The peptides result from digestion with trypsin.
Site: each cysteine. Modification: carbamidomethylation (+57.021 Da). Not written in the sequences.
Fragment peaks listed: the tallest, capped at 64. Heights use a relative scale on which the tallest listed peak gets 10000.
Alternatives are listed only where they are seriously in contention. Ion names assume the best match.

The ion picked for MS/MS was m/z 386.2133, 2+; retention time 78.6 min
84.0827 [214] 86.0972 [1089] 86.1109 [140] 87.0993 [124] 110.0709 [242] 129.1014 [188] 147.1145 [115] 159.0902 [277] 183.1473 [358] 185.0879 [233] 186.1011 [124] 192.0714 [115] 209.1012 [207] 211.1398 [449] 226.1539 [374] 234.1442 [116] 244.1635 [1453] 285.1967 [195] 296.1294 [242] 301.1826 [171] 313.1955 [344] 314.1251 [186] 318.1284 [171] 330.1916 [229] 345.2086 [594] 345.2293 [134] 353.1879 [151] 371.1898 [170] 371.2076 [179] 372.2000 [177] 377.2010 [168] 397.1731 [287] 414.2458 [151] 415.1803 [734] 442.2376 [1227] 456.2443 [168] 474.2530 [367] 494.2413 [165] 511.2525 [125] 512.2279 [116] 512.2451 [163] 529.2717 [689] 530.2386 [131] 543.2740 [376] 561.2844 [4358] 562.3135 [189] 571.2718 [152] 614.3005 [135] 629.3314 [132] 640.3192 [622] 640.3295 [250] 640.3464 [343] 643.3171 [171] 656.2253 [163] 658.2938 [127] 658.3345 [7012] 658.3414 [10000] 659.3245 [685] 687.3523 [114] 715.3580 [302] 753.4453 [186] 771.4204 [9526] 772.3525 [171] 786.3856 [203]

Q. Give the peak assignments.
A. y1 +K (147.1145), y2 +P (244.1635), y3 +T (345.2086), y4 +E (474.2530), y5 +S (561.2844), y6 +P (658.3414), b2 +IP (211.1398), y1-H2O (129.1014), y2-H2O (226.1539), y4-H2O (456.2443), y5-H2O (543.2740), y6-H2O (640.3295), a2 (183.1473), precursor-H2O^2 (377.2010), precursor (771.4204), int SET (318.1284), int PSET (415.1803), imm. L/I (86.0972), imm. L/I isotope (87.0993)

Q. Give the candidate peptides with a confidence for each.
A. IPSETPK (prob. 0.99)